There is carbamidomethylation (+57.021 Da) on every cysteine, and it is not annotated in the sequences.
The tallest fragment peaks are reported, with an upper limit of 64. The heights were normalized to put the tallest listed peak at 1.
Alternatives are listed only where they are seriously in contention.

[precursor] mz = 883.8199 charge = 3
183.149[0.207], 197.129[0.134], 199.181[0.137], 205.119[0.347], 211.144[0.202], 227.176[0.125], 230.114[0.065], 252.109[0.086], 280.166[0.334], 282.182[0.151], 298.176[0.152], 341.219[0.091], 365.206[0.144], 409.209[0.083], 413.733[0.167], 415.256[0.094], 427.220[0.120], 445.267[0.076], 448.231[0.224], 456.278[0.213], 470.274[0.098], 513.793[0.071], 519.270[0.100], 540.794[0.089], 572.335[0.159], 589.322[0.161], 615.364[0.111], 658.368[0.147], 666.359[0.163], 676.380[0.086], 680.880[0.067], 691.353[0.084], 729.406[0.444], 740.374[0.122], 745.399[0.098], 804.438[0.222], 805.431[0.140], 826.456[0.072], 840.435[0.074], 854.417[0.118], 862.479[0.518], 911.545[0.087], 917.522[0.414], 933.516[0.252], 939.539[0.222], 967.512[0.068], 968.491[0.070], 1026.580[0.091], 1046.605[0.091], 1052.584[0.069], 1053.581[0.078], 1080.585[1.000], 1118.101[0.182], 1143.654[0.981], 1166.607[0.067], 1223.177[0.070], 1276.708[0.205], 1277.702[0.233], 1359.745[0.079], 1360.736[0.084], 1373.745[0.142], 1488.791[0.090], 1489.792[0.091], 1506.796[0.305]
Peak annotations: 183.15 -> internal-PL-CO; 197.13 -> internal-PV; 199.18 -> a2; 205.12 -> y2; 211.14 -> internal-PL; 227.18 -> b2; 252.11 -> internal-HN; 280.17 -> internal-PVT-H2O; 282.18 -> internal-PLA; 298.18 -> internal-PVT; 341.22 -> b3; 415.26 -> y4; 427.22 -> internal-PVTQ[Deamidated]; 448.23 -> internal-PVHN; 540.79 -> b9^2+; 572.34 -> y11^2+; 589.32 -> b10^2+; 615.36 -> internal-PLAPVH; 658.37 -> b6-H2O; 666.36 -> y6; 676.38 -> b6; 740.37 -> internal-PTHQIY; 804.44 -> b7; 862.48 -> y8; 917.52 -> b8; 933.52 -> y9; 1046.61 -> y10; 1052.58 -> a9; 1053.58 -> a9 isotope; 1080.59 -> b9; 1118.10 -> b20^2+; 1143.65 -> y11; 1223.18 -> b22^2+; 1276.71 -> b11; 1277.70 -> b11 isotope; 1359.75 -> b12-H2O; 1360.74 -> b12-NH3; 1373.75 -> y13; 1488.79 -> b13-H2O; 1489.79 -> b13-H2O isotope; 1506.80 -> b13
Putative peptide: LLNPTHQIYPVTQ[Deamidated]PLAPVHNPISV
Chance of being right: 99%
Mods: deamidation on Q13 | Chemical formula: C123H193N31O34 | Monoisotopic mass: 2648.4326 Da | Share of listed intensity explained: 76% | Bonds covered: 15 of 23 | Measured neutral mass: 2648.438 Da

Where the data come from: The sample derives from Homo sapiens. Sample conditions: material: breast milk. Fragmentation was done with HCD.